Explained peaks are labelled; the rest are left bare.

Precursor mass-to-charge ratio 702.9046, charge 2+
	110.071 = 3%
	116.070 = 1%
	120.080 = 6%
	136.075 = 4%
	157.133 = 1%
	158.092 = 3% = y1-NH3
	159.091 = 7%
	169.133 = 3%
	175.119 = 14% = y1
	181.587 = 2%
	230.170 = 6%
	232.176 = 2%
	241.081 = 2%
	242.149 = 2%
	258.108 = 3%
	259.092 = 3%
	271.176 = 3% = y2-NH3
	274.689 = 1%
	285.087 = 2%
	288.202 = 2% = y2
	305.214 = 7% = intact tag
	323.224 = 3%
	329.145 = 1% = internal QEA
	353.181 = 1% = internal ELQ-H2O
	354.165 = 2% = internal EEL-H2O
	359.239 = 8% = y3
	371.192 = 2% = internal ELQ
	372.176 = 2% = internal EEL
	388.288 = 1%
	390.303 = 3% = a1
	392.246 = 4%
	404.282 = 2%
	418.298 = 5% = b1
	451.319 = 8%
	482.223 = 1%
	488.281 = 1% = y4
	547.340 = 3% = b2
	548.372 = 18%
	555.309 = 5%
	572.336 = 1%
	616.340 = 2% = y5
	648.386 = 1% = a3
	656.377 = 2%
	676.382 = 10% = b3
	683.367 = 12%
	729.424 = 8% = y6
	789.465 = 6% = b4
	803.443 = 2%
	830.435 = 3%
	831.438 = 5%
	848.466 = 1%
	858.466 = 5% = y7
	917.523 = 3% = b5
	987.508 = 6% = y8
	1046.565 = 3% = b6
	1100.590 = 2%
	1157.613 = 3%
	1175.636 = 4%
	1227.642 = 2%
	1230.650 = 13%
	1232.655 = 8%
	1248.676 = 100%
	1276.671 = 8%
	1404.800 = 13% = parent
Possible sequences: {"(+304.21)-IEELQEALR": "very high, 99%"}
Calculated mass: 1403.7945 Da | Bonds covered: 8 of 8 | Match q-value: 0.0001 | Protein: Protein Hook homolog 3 (Hook3, Q8BUK6) | Residues: 583-591 | Species: Mus musculus

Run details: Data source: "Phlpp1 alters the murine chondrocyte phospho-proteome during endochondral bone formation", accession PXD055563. Species sampled: Mus musculus. Digestion was done with trypsin. The instrument was Orbitrap Fusion Lumos.